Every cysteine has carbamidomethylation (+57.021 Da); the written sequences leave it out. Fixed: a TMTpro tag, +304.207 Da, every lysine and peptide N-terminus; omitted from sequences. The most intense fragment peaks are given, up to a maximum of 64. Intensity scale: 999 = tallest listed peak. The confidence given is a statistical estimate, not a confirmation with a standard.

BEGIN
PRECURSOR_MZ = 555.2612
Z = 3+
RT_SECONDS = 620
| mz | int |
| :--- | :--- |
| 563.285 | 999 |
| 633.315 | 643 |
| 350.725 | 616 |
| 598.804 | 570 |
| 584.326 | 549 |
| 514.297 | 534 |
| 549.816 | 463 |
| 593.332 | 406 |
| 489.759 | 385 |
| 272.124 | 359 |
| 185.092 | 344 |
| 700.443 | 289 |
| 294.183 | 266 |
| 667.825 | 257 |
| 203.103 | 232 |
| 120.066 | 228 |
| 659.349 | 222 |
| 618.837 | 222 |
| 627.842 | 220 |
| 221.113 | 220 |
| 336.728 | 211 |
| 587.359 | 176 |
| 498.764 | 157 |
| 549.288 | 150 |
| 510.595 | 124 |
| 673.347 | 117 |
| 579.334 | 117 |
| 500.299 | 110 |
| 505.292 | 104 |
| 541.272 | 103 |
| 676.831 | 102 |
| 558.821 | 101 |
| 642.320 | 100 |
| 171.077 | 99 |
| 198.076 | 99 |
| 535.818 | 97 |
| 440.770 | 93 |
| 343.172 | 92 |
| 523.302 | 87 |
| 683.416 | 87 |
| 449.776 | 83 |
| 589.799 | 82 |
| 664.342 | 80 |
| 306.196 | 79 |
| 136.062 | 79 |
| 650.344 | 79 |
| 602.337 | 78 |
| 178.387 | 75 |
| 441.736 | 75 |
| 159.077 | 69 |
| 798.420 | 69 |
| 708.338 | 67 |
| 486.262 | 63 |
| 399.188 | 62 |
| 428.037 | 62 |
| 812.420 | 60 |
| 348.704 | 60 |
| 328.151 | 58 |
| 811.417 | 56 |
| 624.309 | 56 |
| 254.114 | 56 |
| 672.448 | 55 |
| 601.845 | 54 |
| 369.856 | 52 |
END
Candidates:
1. RGS[+79.9663]LPTEASCTT (confidence 99%)
Molecular formula: C58[13C]7H112N17[15N]2O27PS; Calculated monoisotopic mass: 1662.7609 Da; Error: +0.5 ppm; Explained intensity: 58%; Cleavages seen: 8 of 11; Neutral mass: 1662.762 Da; Residues whose order the peaks leave open: R1-S3, P5-T6
Ion assignments: 120.066 is y(1) | 159.077 is int. AS | 203.103 is y(2)-H2O | 221.113 is y(2) | 294.183 is b(3)-H3PO4++ | 328.151 is int. PTE | 343.172 is b(3)++ | 350.725 is b(4)-H3PO4++ | 399.188 is int. PTEA | 449.776 is b(6)-H3PO4++ | 489.759 is b(6)-H2O++ | 498.764 is b(6)++ | 514.297 is b(7)-H3PO4++ | 549.816 is b(8)-H3PO4++ | 563.285 is b(7)++ | 587.359 is b(3)-H3PO4 | 589.799 is b(8)-H2O++ | 593.332 is b(9)-H3PO4++ | 598.804 is b(8)++ | 633.315 is b(9)-H2O++ | 642.320 is b(9)++ | 673.347 is b(10)-H3PO4++ | 700.443 is b(4)-H3PO4 | 798.420 is b(4)

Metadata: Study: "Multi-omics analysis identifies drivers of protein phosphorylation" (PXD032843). Organism of origin: Mus musculus. Conditions of this sample: strain: Collaborative Cross strains (mixed in multiplex); material: kidney; treatment: fasted 6 hours; extract: Fe-NTA phosphopeptide enrichment; multiplexed samples: male and female mice of 58 Collaborative Cross strains plus pooled reference. The digest was prepared with trypsin. Precursors were fragmented using HCD.